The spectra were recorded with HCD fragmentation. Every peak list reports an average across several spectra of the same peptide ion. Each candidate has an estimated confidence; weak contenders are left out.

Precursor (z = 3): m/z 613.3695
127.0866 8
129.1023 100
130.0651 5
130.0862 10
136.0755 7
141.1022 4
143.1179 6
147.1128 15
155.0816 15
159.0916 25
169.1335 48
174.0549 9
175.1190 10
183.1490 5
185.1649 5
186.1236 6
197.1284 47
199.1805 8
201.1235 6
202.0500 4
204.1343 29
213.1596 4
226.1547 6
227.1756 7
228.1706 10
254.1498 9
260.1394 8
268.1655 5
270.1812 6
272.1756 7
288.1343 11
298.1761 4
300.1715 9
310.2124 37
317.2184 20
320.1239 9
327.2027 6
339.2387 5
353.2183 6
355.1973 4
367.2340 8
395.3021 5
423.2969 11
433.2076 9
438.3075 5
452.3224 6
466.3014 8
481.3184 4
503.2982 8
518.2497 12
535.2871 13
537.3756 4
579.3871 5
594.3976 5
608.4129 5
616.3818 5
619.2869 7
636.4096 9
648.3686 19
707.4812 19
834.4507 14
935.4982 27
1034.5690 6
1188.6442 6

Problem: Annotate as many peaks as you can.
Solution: 129.1023: y1-H2O+ | 130.0862: y1-NH3+ | 147.1128: y1+ | 159.0916: immonium W | 186.1236: y2-H2O+ | 204.1343: y2+ | 228.1706: b2+ | 254.1498: int GPV | 268.1655: int LGP | 298.1761: int PVT | 310.2124: int PVL | 317.2184: y3+ | 355.1973: int GPVT | 367.2340: int LGPV | 423.2969: int PVLL | 438.3075: int KPVL | 535.2871: y4+ | 537.3756: b5+ | 619.2869: int TWLW[Dioxidation] | 648.3686: y5+ | 707.4812: b7+ | 834.4507: y6+ | 935.4982: y7+ | 1034.5690: y8+ | 1188.6442: y10+

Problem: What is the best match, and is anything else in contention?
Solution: VKPVLLGPVTWLW[Dioxidation]LGK
Estimated confidence: fairly high, 90%
Alternative assignments: VKPVLLGPVTW[Dioxidation]LWLGK (very low, 5%)
The site of the modification is ambiguous.